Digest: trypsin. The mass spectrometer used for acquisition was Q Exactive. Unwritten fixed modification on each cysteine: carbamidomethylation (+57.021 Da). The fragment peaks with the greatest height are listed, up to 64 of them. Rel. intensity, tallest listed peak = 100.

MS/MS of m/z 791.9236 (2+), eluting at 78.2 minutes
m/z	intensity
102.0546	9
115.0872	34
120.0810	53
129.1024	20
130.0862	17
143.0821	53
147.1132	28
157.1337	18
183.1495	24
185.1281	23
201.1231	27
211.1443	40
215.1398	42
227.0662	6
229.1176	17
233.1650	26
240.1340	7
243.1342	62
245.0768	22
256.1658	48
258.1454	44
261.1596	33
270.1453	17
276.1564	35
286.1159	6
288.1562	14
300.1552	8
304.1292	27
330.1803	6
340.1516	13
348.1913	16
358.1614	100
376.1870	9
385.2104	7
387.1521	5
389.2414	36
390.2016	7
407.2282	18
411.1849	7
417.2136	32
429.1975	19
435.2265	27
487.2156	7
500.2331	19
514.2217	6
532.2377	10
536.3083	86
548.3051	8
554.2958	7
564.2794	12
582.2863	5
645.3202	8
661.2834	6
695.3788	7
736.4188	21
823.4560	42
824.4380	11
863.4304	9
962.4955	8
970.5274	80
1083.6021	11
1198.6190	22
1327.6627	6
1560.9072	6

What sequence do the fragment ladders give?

The precursor at m/z 791.9236, charge 2+, has a neutral mass of 1581.833 Da.

Take water plus a proton (19.018) as the start and read the y series from the C-terminus:
y1 147.1132: +128.0954 = K
y2 276.1564: +129.0432 = E
y3 389.2414: +113.0850 = L/I
y4 536.3083: +147.0669 = F
y6 736.4188: +200.1105 = possibly L/I + S, or T + V (order not shown)
y7 823.4560: +87.0372 = S
y8 970.5274: +147.0714 = F
y9 1083.6021: +113.0747 = L/I
y10 1198.6190: +115.0169 = D
y11 1327.6627: +129.0437 = E
From the end of the y ladder to the whole peptide (MH+): 255.18 = possibly R + V (order not shown)

The b-ion series, read from the N-terminus, with a start of 1.007 (one proton):
b2 143.0821: +142.0748 = possibly A + A
b3 256.1658: +113.0837 = L/I
b4 385.2104: +129.0446 = E
b5 500.2331: +115.0227 = D

Reading, N- to C-terminus: <gap 142.0748>LEDLFS<gap 200.1105>FLEK (unresolved stretches are given as masses). L = Leu or Ile.

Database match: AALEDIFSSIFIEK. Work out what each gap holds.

- AA: calculated 142.074, observed 142.0748
- SI: calculated 200.116, observed 200.1105
The whole peptide comes to 1581.829 Da, against 1581.833 measured.

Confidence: 99%
Fragment annotation: {"147.1132": "y1", "276.1564": "y2", "389.2414": "y3", "536.3083": "y4", "736.4188": "y6", "823.4560": "y7", "970.5274": "y8", "1083.6021": "y9", "1198.6190": "y10", "1327.6627": "y11", "143.0821": "b2", "256.1658": "b3", "385.2104": "b4", "500.2331": "b5", "129.1024": "y1-H2O", "130.0862": "y1-NH3", "258.1454": "y2-H2O", "115.0872": "a2", "157.1337": "int AL-CO", "185.1281": "int AL", "201.1231": "int SI", "215.1398": "int LE-CO", "227.0662": "int ED-H2O", "229.1176": "int DI", "233.1650": "int IF-CO", "243.1342": "int LE", "245.0768": "int ED", "261.1596": "int IF", "270.1453": "int SSI-H2O", "288.1562": "int SSI", "330.1803": "int IFS-H2O", "340.1516": "int LED-H2O", "348.1913": "int IFS", "358.1614": "int LED", "376.1870": "int DIF", "390.2016": "int FIE", "429.1975": "int ALED", "435.2265": "int IFSS", "102.0546": "E immonium", "120.0810": "F immonium"}